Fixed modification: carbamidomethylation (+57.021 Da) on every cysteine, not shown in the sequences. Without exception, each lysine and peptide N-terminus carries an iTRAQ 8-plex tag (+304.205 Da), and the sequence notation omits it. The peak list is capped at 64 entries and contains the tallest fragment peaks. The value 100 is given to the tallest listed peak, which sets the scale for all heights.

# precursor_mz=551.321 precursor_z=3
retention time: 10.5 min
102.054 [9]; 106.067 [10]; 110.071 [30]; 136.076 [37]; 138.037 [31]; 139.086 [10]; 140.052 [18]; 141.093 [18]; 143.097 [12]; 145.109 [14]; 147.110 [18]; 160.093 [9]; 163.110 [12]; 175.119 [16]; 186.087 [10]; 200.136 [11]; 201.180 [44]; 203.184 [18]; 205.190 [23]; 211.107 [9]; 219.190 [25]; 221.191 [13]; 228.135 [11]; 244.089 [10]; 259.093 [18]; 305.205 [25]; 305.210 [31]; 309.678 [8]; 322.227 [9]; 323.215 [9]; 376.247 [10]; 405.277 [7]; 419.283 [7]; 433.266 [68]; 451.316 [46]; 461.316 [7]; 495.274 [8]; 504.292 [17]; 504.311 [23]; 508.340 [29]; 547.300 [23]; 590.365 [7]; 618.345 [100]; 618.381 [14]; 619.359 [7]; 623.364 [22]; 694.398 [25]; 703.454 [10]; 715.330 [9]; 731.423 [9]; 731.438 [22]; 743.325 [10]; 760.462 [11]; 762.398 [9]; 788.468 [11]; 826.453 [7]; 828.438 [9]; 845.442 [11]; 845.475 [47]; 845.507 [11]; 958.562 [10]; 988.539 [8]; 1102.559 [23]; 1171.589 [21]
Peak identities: y1 (451.316) | y2 (508.340) | y3 (623.364) | y4 (694.398) | b1 (433.266) | b2 (504.311) | b3 (618.345) | b4 (731.438) | b5 (845.475) | b6 (958.562) | b5-NH3 (828.438) | a1 (405.277) | a3 (590.365) | ADG internal (244.089) | cleaved tag (305.210)
Interpretation: QANINIADGK
Est. probability: 99%
Calculated monoisotopic mass: 1650.9514 Da | Intensity explained: 39% | Backbone bonds with an ion: 9 of 9

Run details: The material is from Arachis hypogaea. Sample conditions: run type: fraction series; material: shell; extract: high-pH reversed-phase peptide fraction; itraq channels: mixed treatment conditions. The protease here was trypsin. The experiment used TripleTOF 5600 as its mass spectrometer.